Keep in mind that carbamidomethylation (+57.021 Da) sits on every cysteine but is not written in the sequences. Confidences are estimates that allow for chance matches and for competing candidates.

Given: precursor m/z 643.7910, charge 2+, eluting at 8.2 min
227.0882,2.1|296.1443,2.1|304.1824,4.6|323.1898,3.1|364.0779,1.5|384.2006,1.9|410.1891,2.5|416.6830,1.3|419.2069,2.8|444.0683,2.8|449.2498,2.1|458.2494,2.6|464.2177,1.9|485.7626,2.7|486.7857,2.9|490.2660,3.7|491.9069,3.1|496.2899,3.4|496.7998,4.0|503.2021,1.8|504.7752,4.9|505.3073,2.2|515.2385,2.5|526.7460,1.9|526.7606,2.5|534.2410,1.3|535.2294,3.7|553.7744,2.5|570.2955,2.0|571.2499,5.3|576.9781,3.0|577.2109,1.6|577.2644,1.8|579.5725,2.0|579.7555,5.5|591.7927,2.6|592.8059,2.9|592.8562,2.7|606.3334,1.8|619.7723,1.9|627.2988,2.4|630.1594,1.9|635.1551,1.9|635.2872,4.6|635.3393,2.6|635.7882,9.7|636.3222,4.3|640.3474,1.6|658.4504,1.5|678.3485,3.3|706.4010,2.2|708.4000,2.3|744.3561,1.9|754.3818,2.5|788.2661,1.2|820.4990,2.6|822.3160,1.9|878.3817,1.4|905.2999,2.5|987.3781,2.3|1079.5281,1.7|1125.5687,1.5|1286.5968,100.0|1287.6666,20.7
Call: FRDDDDGYRK - 85%
Elemental formula: C54H79N17O20
Calculated mass: 1285.5687 Da
Intensity explained: 5%
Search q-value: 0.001
Precursor neutral mass: 1285.567 Da
Peak annotations: 304.1824 [b2]; 419.2069 [b3]; 449.2498 [y3-NH3]; 534.2410 [b4]; 635.2872 [parent-NH3++]

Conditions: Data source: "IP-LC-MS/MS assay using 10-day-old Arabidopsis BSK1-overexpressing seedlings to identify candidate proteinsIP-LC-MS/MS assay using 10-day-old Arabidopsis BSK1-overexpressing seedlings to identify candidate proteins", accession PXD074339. The sample material stems from Arabidopsis thaliana. Sample conditions: material: seedlings; time: 10 days; extract: anti-GFP immunoprecipitation. The peptides result from digestion with trypsin. Mass spectrometer: timsTOF Pro. Fragmentation method: CID.